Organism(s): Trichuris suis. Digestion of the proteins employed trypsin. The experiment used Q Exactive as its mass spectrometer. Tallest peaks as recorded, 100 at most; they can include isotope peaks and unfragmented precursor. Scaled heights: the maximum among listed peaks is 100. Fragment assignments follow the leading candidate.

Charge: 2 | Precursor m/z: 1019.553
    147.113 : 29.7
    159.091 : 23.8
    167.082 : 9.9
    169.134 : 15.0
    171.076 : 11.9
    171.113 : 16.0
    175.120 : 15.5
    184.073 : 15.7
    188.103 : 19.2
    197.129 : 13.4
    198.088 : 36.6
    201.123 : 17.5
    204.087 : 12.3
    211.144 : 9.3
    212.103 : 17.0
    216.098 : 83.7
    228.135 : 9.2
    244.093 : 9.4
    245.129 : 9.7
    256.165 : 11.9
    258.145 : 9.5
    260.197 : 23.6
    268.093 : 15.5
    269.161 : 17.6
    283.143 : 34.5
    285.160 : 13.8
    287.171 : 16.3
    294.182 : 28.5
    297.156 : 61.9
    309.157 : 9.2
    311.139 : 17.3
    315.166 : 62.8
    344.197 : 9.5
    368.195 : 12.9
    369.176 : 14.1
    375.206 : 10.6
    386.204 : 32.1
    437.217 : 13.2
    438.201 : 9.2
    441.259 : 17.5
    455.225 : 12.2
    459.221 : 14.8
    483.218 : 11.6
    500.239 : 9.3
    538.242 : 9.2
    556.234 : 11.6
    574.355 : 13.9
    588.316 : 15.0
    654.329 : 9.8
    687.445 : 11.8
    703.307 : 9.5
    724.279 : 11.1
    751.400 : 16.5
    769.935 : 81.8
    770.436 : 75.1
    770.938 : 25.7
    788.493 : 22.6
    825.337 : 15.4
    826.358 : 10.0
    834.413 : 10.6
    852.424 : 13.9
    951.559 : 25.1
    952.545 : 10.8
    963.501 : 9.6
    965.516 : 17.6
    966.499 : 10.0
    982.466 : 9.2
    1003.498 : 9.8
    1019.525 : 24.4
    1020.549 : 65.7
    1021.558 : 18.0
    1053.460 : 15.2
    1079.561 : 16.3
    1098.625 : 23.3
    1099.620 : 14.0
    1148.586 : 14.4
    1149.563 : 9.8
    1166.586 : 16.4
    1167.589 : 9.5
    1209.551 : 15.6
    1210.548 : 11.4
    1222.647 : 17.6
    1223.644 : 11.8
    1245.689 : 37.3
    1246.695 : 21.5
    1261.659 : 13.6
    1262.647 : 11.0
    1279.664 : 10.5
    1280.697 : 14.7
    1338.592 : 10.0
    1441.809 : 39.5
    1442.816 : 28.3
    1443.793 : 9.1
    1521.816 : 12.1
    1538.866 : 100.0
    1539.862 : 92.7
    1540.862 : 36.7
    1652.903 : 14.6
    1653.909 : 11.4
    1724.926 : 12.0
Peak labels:
* 147.11 = y1 +K
* 260.20 = y2 +L
* 574.36 = y5 +NSI
* 687.45 = y6 +L
* 788.49 = y7 +T
* 951.56 = y8 +Y
* 1098.63 = y9 +F
* 1245.69 = y10 +F
* 1441.81 = y12 +PV
* 1538.87 = y13 +P
* 769.94 = y13²⁺
* 1652.90 = y14 +N
* 216.10 = b2 +NT
* 315.17 = b3 +V
* 386.20 = b4 +A
* 198.09 = b2-H2O
* 297.16 = b3-H2O
* 368.20 = b4-H2O
* 369.18 = b4-NH3
* 483.22 = b5-NH3
* 188.10 = a2
* 287.17 = a3
* 169.13 = internal PV-CO
* 171.11 = internal VA
* 197.13 = internal PV
* 201.12 = internal TV
* 212.10 = internal NP
* 228.14 = internal LN
* 283.14 = internal FY-CO
* 294.18 = internal PPV
* 309.16 = internal NPP
* 311.14 = internal FY
* 344.20 = internal PVF
* 588.32 = internal PPVFF
* 654.33 = internal PVFFY
* 770.44 = y13²⁺ 13C
* 770.94 = y13²⁺ 13C2
* 1099.62 = y9 13C
* 1246.70 = y10 13C
* 1442.82 = y12 13C
* 1539.86 = y13 13C
* 1540.86 = y13 13C2
* 1653.91 = y14 13C
Shortlist: {"NTVANPPVFFYTLNSILK": "99%"}
Modifications: none
Calculated mass: 2037.0935 Da
Bond coverage: 13 of 17
Neutral mass: 2037.091 Da
Residues whose order the peaks leave open: N1-T2, P7-V8, N14-I16